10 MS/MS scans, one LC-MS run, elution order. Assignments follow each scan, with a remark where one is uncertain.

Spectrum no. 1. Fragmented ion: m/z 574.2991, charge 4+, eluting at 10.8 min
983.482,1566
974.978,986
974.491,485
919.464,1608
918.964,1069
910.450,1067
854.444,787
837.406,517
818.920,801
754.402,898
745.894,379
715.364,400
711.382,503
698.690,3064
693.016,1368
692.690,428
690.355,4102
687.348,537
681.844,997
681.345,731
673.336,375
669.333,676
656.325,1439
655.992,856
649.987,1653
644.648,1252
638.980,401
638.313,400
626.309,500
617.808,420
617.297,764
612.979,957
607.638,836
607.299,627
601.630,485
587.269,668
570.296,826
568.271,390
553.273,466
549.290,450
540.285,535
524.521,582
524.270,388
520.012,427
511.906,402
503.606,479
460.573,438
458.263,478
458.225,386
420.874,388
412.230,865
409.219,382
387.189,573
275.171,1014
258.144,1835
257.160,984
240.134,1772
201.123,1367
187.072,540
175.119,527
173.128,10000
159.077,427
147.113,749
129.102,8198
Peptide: TVKEEAEKPEREAKEQHQK
Chance of being right: 99%
Intensity explained: 72%
Cleavages seen: 12 of 18
Source protein: Glucosidase 2 subunit beta (PRKCSH, P14314)
Species: Homo sapiens
Explained peaks: {"129.102": "y1-18", "147.113": "y1", "173.128": "a2", "201.123": "b2", "257.160": "y2-18", "258.144": "y2-17", "275.171": "y2", "387.189": "KEE internal", "412.230": "y3", "458.225": "KEEA internal", "458.263": "b4", "460.573": "y11^3", "524.270": "y17^4", "524.521": "y17^4 13C", "540.285": "y4", "612.979": "y15^3", "655.992": "y16^3", "656.325": "y16^3 13C", "669.333": "y5", "681.345": "y11-18^2", "681.844": "y11-17^2", "690.355": "y11^2", "698.690": "y17^3", "711.382": "PEREAK internal", "745.894": "y12-17^2", "754.402": "y12^2", "818.920": "y13^2", "854.444": "y14^2", "910.450": "y15-17^2", "918.964": "y15^2", "919.464": "y15^2 13C", "974.978": "y16-17^2", "983.482": "y16^2"}

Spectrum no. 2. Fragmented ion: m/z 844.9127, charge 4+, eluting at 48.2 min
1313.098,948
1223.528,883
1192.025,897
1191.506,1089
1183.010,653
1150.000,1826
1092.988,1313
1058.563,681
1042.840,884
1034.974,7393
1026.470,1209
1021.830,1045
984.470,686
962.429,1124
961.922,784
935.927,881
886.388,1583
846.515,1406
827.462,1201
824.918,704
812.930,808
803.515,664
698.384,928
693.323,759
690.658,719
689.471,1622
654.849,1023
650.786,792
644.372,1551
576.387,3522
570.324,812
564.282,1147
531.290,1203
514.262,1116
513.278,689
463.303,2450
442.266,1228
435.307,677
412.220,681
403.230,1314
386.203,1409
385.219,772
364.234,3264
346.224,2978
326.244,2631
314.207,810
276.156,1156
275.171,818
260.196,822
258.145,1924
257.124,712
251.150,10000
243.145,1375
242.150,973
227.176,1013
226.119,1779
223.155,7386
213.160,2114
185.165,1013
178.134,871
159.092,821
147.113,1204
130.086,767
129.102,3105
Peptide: HLIVLINKM(ox)DDPTVNWSNERYEEC(cam)KEK
Chance of being right: 99%
Intensity explained: 68%
Cleavages seen: 15 of 26
Source protein: Eukaryotic peptide chain release factor GTP-binding subunit ERF3A (GSPT1, P15170)
Species: Homo sapiens
Explained peaks: {"129.102": "y1-18", "130.086": "y1-17", "147.113": "y1", "159.092": "imm. W", "185.165": "IV-28 internal", "213.160": "IV internal", "223.155": "a2", "227.176": "LI internal", "243.145": "NK internal", "251.150": "b2", "258.145": "y2-18", "276.156": "y2", "326.244": "LIV internal", "346.224": "b3-18", "364.234": "b3", "412.220": "PTVN internal", "435.307": "a4", "463.303": "b4", "564.282": "y4", "576.387": "b5", "654.849": "b11^2", "689.471": "b6", "693.323": "y5", "803.515": "b7", "886.388": "y13^2", "935.927": "y14^2", "1026.470": "y16-17^2", "1034.974": "y16^2", "1042.840": "y25^3", "1150.000": "y18^2", "1223.528": "y19^2"}

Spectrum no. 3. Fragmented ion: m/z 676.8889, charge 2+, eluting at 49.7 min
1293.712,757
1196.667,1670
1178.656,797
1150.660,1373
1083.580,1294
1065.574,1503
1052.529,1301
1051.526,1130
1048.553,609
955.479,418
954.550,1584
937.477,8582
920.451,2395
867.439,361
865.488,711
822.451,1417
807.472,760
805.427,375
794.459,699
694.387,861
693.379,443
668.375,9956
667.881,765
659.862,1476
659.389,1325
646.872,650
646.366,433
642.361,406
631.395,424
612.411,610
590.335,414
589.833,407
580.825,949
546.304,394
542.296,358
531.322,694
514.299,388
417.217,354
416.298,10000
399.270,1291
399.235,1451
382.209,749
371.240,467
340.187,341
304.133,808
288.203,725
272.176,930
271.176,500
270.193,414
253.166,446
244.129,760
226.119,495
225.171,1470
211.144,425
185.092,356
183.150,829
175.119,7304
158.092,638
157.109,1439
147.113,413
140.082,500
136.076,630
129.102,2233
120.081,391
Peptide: RLEFLYDKLR
Chance of being right: 99%
Intensity explained: 78%
Cleavages seen: 9 of 9
Source protein: Protein transport protein Sec31A (SEC31A, O94979)
Species: Homo sapiens
Explained peaks: {"120.081": "imm. F", "136.076": "imm. Y", "157.109": "y1-18", "158.092": "y1-17", "175.119": "y1", "244.129": "DK internal", "253.166": "b2-17", "270.193": "b2", "271.176": "y2-17", "288.203": "y2", "371.240": "a3", "382.209": "b3-17", "399.235": "b3", "399.270": "y3-17", "416.298": "y3", "514.299": "y4-17", "531.322": "y4", "542.296": "y8^2", "546.304": "b4", "580.825": "b9-18^2", "589.833": "b9^2", "590.335": "b9^2 13C", "631.395": "a5", "642.361": "b5-17", "659.389": "b5", "667.881": "precursor-18^2", "668.375": "precursor-17^2", "694.387": "y5", "794.459": "a6", "805.427": "b6-17", "807.472": "y6", "822.451": "b6", "920.451": "b7-17", "937.477": "b7", "1048.553": "b8-17", "1065.574": "b8", "1083.580": "y8", "1150.660": "a9", "1178.656": "b9", "1196.667": "y9"}

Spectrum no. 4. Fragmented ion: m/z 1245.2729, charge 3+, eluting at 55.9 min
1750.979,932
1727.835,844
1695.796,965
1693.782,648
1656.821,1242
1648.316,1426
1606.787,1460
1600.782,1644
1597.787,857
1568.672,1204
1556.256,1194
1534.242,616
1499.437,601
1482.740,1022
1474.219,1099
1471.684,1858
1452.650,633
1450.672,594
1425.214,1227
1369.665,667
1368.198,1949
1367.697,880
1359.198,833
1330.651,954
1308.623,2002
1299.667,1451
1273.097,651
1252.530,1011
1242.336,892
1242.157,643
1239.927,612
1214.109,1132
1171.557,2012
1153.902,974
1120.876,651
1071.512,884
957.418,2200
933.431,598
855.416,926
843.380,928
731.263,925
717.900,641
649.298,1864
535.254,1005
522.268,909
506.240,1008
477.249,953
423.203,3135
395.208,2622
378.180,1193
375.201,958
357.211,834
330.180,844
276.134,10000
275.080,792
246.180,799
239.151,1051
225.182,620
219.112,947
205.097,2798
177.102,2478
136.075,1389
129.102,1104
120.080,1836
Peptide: GFAFVTFDDHDTVDKIVVQKYHTINGHNC(cam)EVK
Chance of being right: 99%
Intensity explained: 68%
Cleavages seen: 20 of 31
Source protein: Heterogeneous nuclear ribonucleoprotein A3 (HNRNPA3, P51991)
Species: Homo sapiens
Explained peaks: {"120.080": "imm. F", "129.102": "y1-18", "136.075": "imm. Y", "177.102": "a2", "205.097": "b2", "219.112": "FA internal", "246.180": "y2", "275.080": "NC(cam) internal", "276.134": "b3", "357.211": "y3-18", "395.208": "a4", "423.203": "b4", "522.268": "b5", "535.254": "y4", "649.298": "y5", "843.380": "y7", "855.416": "y14-18^2", "957.418": "y8", "1171.557": "y10", "1252.530": "b11", "1308.623": "y11", "1359.198": "y23-17^2", "1367.697": "y23^2", "1368.198": "y23^2 13C", "1425.214": "y24^2", "1452.650": "b13", "1471.684": "y12", "1474.219": "y25-17^2", "1482.740": "y25^2", "1534.242": "b27-18^2", "1556.256": "y26^2", "1597.787": "y27-18^2", "1606.787": "y27^2", "1695.796": "b15", "1727.835": "y14"}

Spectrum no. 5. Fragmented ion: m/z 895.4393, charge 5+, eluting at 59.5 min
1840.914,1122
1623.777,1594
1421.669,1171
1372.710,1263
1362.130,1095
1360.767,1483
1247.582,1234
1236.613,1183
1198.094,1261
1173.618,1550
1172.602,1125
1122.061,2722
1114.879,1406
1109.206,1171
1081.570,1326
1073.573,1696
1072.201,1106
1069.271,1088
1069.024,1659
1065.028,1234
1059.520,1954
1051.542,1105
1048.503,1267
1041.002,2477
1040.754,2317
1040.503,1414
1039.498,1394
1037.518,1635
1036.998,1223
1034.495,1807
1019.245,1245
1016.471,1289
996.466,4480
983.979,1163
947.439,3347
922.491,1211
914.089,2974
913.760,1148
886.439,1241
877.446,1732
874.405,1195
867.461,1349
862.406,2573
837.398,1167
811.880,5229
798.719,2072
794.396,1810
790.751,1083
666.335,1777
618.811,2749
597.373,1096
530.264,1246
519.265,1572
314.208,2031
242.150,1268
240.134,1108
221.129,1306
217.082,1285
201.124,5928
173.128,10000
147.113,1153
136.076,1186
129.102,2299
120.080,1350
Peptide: SLISMDEINKQLIFTTEDNGKENKTPSSDAQDKQFGTWR at M+1
Chance of being right: 60%
Also possible: SLISMDEINKQLIFTTEDNGKEN(deam)KTPSSDAQDKQFGTWR - 20%; SLISMDEINKQLIFTTEDN(deam)GKENKTPSSDAQDKQFGTWR - 10%
Source protein: Translin-associated protein X (TSNAX, Q99598)
Species: Homo sapiens
Explained peaks (first sequence): {"120.080": "imm. F", "173.128": "a2", "201.124": "b2", "242.150": "QL internal", "314.208": "b3", "519.265": "y4", "618.811": "y10^2", "666.335": "y5", "794.396": "y6", "798.719": "y21^3", "811.880": "y14^2", "862.406": "y15^2", "867.461": "b15^2", "913.760": "y24^3", "914.089": "y24^3 13C", "922.491": "y7", "947.439": "y25^3", "996.466": "y26^3", "1037.518": "y8", "1236.613": "y10", "1372.710": "b12"}

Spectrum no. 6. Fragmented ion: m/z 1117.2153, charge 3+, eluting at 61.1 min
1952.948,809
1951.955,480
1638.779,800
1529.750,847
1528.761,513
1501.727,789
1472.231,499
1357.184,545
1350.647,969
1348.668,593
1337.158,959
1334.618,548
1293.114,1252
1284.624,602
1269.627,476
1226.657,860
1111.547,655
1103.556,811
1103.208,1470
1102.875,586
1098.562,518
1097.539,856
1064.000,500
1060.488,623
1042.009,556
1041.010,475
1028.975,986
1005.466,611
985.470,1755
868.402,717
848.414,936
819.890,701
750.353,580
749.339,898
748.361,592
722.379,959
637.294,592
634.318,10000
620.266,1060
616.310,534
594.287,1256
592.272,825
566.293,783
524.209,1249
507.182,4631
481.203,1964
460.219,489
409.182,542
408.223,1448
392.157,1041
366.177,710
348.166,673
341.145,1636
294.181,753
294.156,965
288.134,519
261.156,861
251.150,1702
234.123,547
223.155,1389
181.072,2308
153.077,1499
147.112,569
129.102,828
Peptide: (carb)-HLDDLKGTFAQLSELHC(cam)DKLHVDPENFK
Chance of being right: 99%
Intensity explained: 58%
Cleavages seen: 18 of 27
Explained peaks: {"129.102": "y1-18", "147.112": "y1", "153.077": "a1", "181.072": "b1", "223.155": "LH-28 internal", "251.150": "LH internal", "294.156": "b2", "294.181": "y2", "341.145": "PEN internal", "366.177": "y6-18^2", "408.223": "y3", "409.182": "b3", "524.209": "b4", "616.310": "y5-18", "634.318": "y5", "637.294": "b5", "748.361": "b6-17", "749.339": "y6", "819.890": "y13^2", "848.414": "y7", "985.470": "y8", "1041.010": "y17^2", "1098.562": "y9", "1111.547": "precursor-17^3", "1226.657": "y10", "1269.627": "b11", "1284.624": "y22-17^2", "1293.114": "y22^2", "1348.668": "y23-17^2", "1357.184": "y23^2", "1501.727": "y12", "1528.761": "y26^2", "1638.779": "y13"}

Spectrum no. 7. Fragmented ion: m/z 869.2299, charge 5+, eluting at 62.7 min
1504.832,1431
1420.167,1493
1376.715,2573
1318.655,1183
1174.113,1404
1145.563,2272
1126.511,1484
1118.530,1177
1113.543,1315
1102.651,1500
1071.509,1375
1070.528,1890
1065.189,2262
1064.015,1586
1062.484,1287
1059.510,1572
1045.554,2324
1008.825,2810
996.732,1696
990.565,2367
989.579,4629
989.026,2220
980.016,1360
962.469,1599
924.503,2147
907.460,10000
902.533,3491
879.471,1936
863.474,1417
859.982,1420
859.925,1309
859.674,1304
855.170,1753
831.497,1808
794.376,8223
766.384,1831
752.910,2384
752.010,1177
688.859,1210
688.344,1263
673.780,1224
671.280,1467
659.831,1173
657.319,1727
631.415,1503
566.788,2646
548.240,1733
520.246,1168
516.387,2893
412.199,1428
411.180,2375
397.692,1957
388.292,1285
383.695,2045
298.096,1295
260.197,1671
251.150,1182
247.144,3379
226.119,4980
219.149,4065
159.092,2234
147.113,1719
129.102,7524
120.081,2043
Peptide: FVIHC(cam)HIPQWGSDKC(cam)EEQLEETIKNC(cam)LSAAEDKKLK at M+1
Chance of being right: 90%
Intensity explained: 78%
Cleavages seen: 24 of 35
Source protein: Core histone macro-H2A.2 (MACROH2A2, Q9P0M6)
Species: Homo sapiens
Explained peaks: {"120.081": "imm. F", "129.102": "y1-18", "147.113": "y1", "159.092": "imm. W", "219.149": "a2", "226.119": "PQ internal", "247.144": "b2", "251.150": "IH internal", "260.197": "y2", "298.096": "HC(cam) internal", "388.292": "y3", "397.692": "b6^2", "411.180": "IHC(cam) internal", "412.199": "PQW internal", "516.387": "y4", "548.240": "IHC(cam)H internal", "566.788": "b9^2", "631.415": "y5", "657.319": "b5", "659.831": "b10^2", "671.280": "PQWGSD internal", "688.344": "b11^2", "688.859": "y12^2", "752.910": "y13^2", "766.384": "a6", "794.376": "b6", "831.497": "y7", "859.982": "y15^2", "879.471": "a7", "902.533": "y8", "907.460": "b7", "924.503": "y16^2", "980.016": "y17-18^2", "989.026": "y17^2", "989.579": "y9", "1045.554": "y18^2", "1062.484": "b17^2", "1070.528": "y27^3", "1102.651": "y10", "1126.511": "b18^2", "1145.563": "y29^3", "1174.113": "y20^2", "1318.655": "b10", "1376.715": "y12", "1504.832": "y13"}

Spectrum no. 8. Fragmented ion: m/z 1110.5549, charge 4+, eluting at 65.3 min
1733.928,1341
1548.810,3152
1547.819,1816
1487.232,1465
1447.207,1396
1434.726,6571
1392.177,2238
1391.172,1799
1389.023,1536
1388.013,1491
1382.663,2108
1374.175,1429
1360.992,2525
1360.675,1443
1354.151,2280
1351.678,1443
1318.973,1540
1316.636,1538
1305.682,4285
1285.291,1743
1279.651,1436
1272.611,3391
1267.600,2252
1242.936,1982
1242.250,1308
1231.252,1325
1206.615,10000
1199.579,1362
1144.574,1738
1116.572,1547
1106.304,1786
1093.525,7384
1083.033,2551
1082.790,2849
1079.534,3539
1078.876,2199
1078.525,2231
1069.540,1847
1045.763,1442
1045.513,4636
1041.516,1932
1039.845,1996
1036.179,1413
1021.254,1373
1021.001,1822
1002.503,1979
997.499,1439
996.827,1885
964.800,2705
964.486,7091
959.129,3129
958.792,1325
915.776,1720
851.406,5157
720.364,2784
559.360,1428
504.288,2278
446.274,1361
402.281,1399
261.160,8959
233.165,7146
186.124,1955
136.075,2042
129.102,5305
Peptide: IFVGGIKEDTEEHHLRDYFEQYGKIEVIEIMTDRGSGK
Chance of being right: 90%
Intensity explained: 60%
Cleavages seen: 15 of 37
Explained peaks: {"129.102": "y1-18", "136.075": "imm. Y", "186.124": "y2-18", "233.165": "a2", "261.160": "b2", "504.288": "y5", "720.364": "y7", "851.406": "y8", "964.486": "y9", "964.800": "b24^3", "1002.503": "b25^3", "1045.513": "b26^3", "1078.525": "b27^3", "1093.525": "y10", "1106.304": "precursor-17^4", "1199.579": "b20-18^2", "1206.615": "y11", "1242.250": "y31^3", "1272.611": "b21^2", "1305.682": "y12", "1354.151": "b22^2", "1360.675": "y35^3", "1382.663": "b23^2", "1434.726": "y13", "1547.819": "y14", "1548.810": "y14 13C"}

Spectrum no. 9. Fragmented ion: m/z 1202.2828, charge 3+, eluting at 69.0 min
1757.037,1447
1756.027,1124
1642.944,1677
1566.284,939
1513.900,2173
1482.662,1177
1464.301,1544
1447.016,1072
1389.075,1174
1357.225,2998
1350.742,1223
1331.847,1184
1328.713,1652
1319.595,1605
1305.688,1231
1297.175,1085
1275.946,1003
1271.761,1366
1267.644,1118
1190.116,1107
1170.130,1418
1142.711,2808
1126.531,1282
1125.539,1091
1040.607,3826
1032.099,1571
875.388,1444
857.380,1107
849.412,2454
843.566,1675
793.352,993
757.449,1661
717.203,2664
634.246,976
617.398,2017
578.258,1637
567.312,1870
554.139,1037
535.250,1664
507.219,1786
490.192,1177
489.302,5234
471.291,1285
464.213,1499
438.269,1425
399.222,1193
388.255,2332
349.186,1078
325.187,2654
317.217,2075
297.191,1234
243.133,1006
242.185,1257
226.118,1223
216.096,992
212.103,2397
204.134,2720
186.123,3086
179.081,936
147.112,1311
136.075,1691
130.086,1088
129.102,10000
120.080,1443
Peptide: (carb)-YGKDATNVGDEGGFAPNILENKEGLELLKTAIGK
Chance of being right: 99%
Intensity explained: 69%
Cleavages seen: 18 of 33
Source protein: Alpha-enolase (ENO1, P06733)
Species: Homo sapiens
Explained peaks: {"120.080": "imm. F", "129.102": "y1-18", "130.086": "y1-17", "136.075": "imm. Y", "147.112": "y1", "179.081": "a1", "186.123": "y2-18", "204.134": "y2", "212.103": "PN internal", "216.096": "TN internal", "242.185": "LK internal", "243.133": "LE internal", "317.217": "y3", "325.187": "PNI internal", "388.255": "y4", "438.269": "PNIL internal", "471.291": "y5-18", "489.302": "y5", "490.192": "b4-17", "507.219": "b4", "567.312": "PNILE internal", "578.258": "b5", "617.398": "y6", "757.449": "y14^2", "793.352": "b7", "843.566": "y8", "875.388": "b8-17", "1032.099": "y19-17^2", "1040.607": "y19^2", "1142.711": "y11", "1271.761": "y12", "1328.713": "y25^2", "1357.225": "y26^2", "1513.900": "y14", "1642.944": "y15", "1756.027": "y16", "1757.037": "y16 13C"}

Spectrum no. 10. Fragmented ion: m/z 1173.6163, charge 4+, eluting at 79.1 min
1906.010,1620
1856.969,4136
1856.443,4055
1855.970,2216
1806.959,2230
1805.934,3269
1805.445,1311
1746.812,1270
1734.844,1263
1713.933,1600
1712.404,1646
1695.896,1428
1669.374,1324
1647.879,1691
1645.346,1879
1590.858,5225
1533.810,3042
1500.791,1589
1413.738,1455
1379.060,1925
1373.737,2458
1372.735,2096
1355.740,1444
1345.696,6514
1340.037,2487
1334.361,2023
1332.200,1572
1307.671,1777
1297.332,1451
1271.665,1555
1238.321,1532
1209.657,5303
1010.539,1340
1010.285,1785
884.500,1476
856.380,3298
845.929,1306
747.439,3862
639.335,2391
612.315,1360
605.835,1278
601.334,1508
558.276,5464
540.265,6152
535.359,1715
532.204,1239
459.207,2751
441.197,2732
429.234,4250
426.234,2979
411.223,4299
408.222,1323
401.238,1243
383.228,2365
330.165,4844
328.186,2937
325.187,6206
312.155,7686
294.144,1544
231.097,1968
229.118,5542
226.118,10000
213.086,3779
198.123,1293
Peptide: ETVVEVPQVTWEDIGGLEDVKRELQELVQYPVEHPDKFLK
Chance of being right: 90%
Intensity explained: 66%
Cleavages seen: 17 of 39
Source protein: Transitional endoplasmic reticulum ATPase (VCP, P55072)
Species: Homo sapiens
Explained peaks: {"198.123": "PQ-28 internal", "213.086": "b2-18", "226.118": "PQ internal", "229.118": "VE internal", "231.097": "b2", "312.155": "b3-18", "325.187": "VPQ internal", "328.186": "VVE internal", "330.165": "b3", "401.238": "a4", "411.223": "b4-18", "426.234": "PQVT internal", "429.234": "b4", "532.204": "TWED internal", "535.359": "y4", "540.265": "b5-18", "558.276": "b5", "601.334": "PDKFL internal", "612.315": "PQVTW internal", "639.335": "b6-18", "747.439": "y6", "884.500": "y7", "1209.657": "y10", "1345.696": "y34^3", "1355.740": "y22^2", "1372.735": "y11", "1373.737": "y11 13C", "1500.791": "y12", "1533.810": "y26^2", "1647.879": "y28^2", "1695.896": "y14-17", "1712.404": "y29^2", "1805.445": "y30^2", "1805.934": "y30^2 13C", "1855.970": "y31^2"}

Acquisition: Organism(s): Homo sapiens. Protease: trypsin. Method used for fragmentation: HCD.